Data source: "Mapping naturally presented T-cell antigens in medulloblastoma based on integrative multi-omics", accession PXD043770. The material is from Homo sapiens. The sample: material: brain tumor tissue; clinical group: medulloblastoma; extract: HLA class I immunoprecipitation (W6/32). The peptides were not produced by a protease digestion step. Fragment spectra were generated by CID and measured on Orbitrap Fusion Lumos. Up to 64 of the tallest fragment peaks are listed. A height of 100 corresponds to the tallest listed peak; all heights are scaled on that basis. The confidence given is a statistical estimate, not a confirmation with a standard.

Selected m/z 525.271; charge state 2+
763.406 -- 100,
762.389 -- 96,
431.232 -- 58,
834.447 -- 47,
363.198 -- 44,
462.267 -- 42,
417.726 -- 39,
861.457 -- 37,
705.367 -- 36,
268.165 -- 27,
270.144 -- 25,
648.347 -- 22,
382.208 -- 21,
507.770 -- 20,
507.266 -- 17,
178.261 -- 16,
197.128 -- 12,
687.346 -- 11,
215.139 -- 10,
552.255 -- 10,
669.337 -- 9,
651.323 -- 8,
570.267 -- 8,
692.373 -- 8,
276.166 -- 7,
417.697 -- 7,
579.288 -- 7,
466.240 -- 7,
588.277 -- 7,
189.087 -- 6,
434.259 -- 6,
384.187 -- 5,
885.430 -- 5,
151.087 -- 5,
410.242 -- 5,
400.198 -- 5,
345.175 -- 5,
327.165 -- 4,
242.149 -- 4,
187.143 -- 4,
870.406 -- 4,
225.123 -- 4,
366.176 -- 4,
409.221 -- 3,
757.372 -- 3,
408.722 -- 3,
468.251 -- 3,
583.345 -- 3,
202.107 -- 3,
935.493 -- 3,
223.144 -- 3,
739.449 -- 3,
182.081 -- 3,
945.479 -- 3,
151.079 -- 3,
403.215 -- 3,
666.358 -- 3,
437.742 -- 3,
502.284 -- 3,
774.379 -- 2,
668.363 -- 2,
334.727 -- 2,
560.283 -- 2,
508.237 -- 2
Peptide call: STVGGWVSTR - 0.99
Chemical formula: C45H72N14O15
Backbone bonds with an ion: 7 of 9
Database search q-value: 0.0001
Protein's organism: Homo sapiens
Measured neutral mass: 1048.527 Da
Residues the ladder does not order: S1-T2, T9-R10
Annotated peaks: 276.166 [y2], 363.198 [y3], 462.267 [y4], 648.347 [y5], 705.367 [y6], 762.389 [y7], 861.457 [y8], 431.232 [y8++], 189.087 [b2], 345.175 [b4], 588.277 [b6], 687.346 [b7], 774.379 [b8], 945.479 [y9-NH3], 270.144 [b3-H2O], 327.165 [b4-H2O], 384.187 [b5-H2O], 570.267 [b6-H2O], 669.337 [b7-H2O], 560.283 [a6], 400.198 [int VGGW]
Probably co-isolated: ITAPTVRQY [z=2] - 182.081 [y1], 215.139 [b2], 466.240 [y3], 583.345 [b6], 666.358 [y5], 739.449 [b7], 763.406 [y6], 834.447 [y7], 935.493 [y8]